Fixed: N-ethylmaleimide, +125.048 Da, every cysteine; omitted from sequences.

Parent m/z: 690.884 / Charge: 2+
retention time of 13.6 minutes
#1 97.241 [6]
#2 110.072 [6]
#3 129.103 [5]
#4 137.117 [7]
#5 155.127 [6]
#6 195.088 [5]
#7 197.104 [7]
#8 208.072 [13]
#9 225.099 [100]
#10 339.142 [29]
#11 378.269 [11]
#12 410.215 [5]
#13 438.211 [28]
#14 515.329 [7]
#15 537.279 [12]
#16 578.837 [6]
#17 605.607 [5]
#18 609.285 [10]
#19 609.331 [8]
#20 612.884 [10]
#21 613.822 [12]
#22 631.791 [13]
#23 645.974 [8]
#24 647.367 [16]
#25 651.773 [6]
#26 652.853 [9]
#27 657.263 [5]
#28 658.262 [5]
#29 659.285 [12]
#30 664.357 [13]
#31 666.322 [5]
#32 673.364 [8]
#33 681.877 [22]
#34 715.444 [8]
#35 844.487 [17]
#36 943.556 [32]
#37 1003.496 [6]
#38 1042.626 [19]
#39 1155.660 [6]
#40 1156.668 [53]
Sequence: SHNVVESLHSK(+8)K(+8) 99%
Mods: a heavy SILAC label on K11 and a heavy SILAC label on K12
Chemical formula: C46[13C]12H97N15[15N]4O19
Calculated monoisotopic mass: 1379.7492 Da
Share of listed intensity explained: 74%
Bond coverage: 9 of 11
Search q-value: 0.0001
Order taken from the database: S7-L8, S10-K11
Peak labels: 155.127 [y1]; 378.269 [y3]; 515.329 [y4]; 715.444 [y6]; 844.487 [y7]; 943.556 [y8]; 1042.626 [y9]; 1156.668 [y10]; 578.837 [y10++]; 647.367 [y11++]; 225.099 [b2]; 339.142 [b3]; 438.211 [b4]; 537.279 [b5]; 666.322 [b6]; 1003.496 [b9]; 613.822 [b11++]; 137.117 [y1-H2O]; 197.104 [a2]; 410.215 [a4]; 681.877 [precursor-H2O++]; 110.072 [immonium H]

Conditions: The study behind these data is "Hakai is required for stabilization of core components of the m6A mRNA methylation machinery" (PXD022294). This one is from Drosophila melanogaster. Recorded for this sample: strain: S2R+; material: cells; silac mix: Hakai knockdown (heavy) vs lacZ control knockdown (light), forward. Digestion: trypsin. Precursors were fragmented using HCD; instrument: Q Exactive Plus.